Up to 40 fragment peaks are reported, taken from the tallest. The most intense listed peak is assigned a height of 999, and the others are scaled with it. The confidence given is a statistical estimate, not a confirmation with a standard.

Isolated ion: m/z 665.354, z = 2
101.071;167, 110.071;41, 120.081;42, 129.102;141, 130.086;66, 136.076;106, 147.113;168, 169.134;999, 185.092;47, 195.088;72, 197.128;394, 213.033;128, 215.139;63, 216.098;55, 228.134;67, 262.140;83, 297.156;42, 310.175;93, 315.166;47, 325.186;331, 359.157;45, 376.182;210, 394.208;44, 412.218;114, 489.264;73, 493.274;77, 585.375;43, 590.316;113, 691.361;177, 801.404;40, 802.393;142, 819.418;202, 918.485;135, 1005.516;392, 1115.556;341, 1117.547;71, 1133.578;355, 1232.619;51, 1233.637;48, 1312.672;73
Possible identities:
  PVQSVQTTINDK	99%
Mods: none
Chemical formula: C56H96N16O21
Monoisotopic mass: 1328.6936 Da
Backbone bonds with an ion: 10 of 11
Protein match: Uncharacterized protein tnxba isoform X1 (tnxba, A0AC58HJB9)
Location: 959-970
Measured neutral mass: 1328.693 Da
Order taken from the database: P1-V2
Peaks accounted for:
169.134: a2
197.128: b2
1005.516: y9
1133.578: y10
325.186: b3
376.182: y3
819.418: y7
691.361: y6
147.113: y1
101.071: Q immonium
802.393: y7-NH3
129.102: y1-H2O
918.485: y8
412.218: b4
590.316: y5
262.140: y2
493.274: b5-H2O
489.264: y4
228.134: int(VQ)
130.086: y1-NH3
215.139: int(TI)
216.098: int(QS)
315.166: int(VQS)
359.157: y3-NH3
394.208: b4-H2O
297.156: int(VQS-H2O)
801.404: y7-H2O

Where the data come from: The sample originates from Danio rerio. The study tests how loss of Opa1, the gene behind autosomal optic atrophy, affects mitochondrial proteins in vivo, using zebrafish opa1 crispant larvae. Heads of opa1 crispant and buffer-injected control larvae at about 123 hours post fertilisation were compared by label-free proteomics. Recorded for this sample: material: larval heads. Peptides were generated by digestion with trypsin. What were the spectra measured on? Q Exactive. Where isotope peaks gave a fragment's charge, it was converted to its singly charged m/z.